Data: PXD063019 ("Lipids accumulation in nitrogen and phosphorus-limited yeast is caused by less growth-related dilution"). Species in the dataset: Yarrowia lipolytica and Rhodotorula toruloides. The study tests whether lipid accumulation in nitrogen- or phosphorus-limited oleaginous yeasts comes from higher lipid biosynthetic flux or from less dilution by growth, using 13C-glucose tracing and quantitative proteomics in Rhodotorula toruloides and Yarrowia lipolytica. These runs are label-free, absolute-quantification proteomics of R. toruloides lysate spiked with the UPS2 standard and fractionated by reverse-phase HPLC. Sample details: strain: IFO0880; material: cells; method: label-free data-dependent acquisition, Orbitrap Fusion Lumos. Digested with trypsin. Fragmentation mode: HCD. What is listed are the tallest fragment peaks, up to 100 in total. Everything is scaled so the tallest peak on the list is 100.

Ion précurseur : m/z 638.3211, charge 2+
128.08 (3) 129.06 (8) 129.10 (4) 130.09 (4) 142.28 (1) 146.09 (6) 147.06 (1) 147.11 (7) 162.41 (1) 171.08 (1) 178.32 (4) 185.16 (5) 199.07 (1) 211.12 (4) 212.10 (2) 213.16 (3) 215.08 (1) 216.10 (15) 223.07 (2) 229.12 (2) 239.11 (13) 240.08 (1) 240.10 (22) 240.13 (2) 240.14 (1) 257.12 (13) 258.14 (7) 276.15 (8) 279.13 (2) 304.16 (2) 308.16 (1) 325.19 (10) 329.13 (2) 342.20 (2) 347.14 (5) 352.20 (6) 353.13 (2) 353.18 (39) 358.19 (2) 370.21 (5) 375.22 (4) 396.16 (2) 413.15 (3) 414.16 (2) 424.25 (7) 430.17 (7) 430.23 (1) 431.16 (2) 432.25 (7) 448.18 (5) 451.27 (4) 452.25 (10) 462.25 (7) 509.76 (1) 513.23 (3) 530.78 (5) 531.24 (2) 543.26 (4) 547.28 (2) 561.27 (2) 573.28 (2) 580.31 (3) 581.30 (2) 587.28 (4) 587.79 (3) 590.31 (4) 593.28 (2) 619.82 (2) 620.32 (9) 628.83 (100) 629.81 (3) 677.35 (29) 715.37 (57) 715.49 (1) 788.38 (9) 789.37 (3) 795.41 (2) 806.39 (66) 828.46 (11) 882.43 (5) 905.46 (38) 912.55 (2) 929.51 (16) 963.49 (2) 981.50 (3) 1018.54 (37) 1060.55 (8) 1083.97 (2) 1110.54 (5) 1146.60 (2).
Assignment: TNMTLPADERK (probable)
Precursor mass error: -1.0 ppm
Intensity explained: 23%
Backbone bonds with an ion: 8 of 10
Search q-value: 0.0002
Taxon: Rhodotorula toruloides
Measured neutral mass: 1274.628 Da
Interpreted peaks: 129.10 y(1)-H2O, 130.09 y(1)-NH3, 147.11 y(1), 199.07 b(2)-NH3, 216.10 b(2), 329.13 b(3)-H2O, 347.14 b(3), 358.19 y(6)++, 430.17 b(4)-H2O, 431.16 b(4)-NH3, 432.25 y(3), 448.18 b(4), 530.78 y(9)++, 543.26 b(5)-H2O, 547.28 y(4), 561.27 b(5), 587.79 y(10)++, 629.81 precursor-NH3++, 715.37 y(6), 828.46 y(7), 929.51 y(8), 1060.55 y(9)